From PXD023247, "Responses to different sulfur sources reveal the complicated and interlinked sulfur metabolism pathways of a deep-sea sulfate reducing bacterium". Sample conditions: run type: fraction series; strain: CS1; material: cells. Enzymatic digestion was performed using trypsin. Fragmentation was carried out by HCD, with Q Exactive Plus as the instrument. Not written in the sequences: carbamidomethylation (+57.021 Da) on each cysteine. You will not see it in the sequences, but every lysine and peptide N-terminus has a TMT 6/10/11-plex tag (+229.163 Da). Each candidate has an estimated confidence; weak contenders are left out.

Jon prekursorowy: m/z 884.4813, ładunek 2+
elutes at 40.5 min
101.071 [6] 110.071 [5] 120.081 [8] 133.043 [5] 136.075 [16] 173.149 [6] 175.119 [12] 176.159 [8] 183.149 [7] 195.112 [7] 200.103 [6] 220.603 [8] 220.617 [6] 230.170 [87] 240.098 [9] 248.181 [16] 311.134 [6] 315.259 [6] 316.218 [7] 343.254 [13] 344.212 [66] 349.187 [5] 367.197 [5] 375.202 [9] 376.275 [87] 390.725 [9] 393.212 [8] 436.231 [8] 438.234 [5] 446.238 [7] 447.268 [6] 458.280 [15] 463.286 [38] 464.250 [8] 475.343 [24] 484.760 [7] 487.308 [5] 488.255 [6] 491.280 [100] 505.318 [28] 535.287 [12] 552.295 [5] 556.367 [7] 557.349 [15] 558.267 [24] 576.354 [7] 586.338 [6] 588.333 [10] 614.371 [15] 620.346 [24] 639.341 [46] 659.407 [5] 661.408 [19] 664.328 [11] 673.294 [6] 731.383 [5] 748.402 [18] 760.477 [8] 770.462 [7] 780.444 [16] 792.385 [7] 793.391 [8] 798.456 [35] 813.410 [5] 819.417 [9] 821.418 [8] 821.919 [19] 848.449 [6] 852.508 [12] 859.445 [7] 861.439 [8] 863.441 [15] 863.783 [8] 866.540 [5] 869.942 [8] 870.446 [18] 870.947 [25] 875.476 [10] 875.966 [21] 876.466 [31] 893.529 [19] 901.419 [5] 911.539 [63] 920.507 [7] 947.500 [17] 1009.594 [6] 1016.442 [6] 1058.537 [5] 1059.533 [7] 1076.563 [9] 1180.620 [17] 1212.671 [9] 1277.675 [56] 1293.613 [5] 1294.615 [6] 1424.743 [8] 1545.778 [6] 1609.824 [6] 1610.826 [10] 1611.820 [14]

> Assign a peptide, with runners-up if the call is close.
1) NFPPYCVGEVK (firm)

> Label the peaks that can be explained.
immonium F (120.081); immonium C(cam) (133.043); immonium Y (136.075); intact tag (230.170); a1 (316.218); b1 (344.212); y1 (376.275); a2 (463.286); y2 (475.343); b2 (491.280); b3 (588.333); y9^2+ (639.341); y4 (661.408); y5 (760.477); b5 (848.449); prec-H2O^2+ (875.476); prec-NH3^2+ (875.966); prec-NH3^2+ M+1 (876.466); y6 (920.507); y8 (1180.620); y9 (1277.675); b9 (1293.613); b9 M+1 (1294.615); y10 (1424.743)

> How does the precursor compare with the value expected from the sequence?
The m/z calculates to 884.4788, so the error is +2.8 ppm.

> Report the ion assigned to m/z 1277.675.
Ion: y9. m/z: 1277.675. Corresponds to the last 9 residues (PPYCVGEVK), charge 1+.